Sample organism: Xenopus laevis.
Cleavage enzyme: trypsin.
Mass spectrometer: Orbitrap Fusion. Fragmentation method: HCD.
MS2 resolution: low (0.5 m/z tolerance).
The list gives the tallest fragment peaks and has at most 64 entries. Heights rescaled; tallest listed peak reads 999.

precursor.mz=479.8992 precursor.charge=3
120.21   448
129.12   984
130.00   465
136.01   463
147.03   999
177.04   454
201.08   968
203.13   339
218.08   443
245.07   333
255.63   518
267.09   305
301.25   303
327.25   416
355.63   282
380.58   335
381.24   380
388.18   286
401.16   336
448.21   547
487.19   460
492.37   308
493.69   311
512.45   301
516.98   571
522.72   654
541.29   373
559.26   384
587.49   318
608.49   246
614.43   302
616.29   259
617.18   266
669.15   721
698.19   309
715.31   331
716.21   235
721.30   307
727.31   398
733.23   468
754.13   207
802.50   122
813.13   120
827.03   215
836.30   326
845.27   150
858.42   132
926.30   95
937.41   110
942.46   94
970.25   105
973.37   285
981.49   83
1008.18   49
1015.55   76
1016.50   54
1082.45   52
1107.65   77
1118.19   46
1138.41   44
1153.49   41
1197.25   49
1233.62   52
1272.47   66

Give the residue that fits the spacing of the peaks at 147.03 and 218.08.
Gap: 71.05 | Match: alanine (A) | Residue mass: 71.04

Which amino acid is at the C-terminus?
Lysine, written K.

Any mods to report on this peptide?
Yes, record oxidation on M1.

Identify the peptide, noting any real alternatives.
1. M(ox)FAVHDGFEGLAK | 0.99

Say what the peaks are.
y1 at 147.03 | y1-H2O at 129.12 | y9^2 at 487.19 | imm F at 120.21 | y2 at 218.08 | y8 at 836.30 | y7 at 721.30 | a2 at 267.09 | y4 at 388.18 | y9 at 973.37 | b10 at 1107.65 | y12-H2O at 1272.47

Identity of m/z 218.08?
The peak at m/z 218.08 is assigned to y2, which represents the last 2 residues (AK), charge 1+.

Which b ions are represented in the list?
b10.

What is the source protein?
ATP-dependent 6-phosphofructokinase (pfkm.S, Q6DD69), residues 461 to 473 (shared; other genes: 3).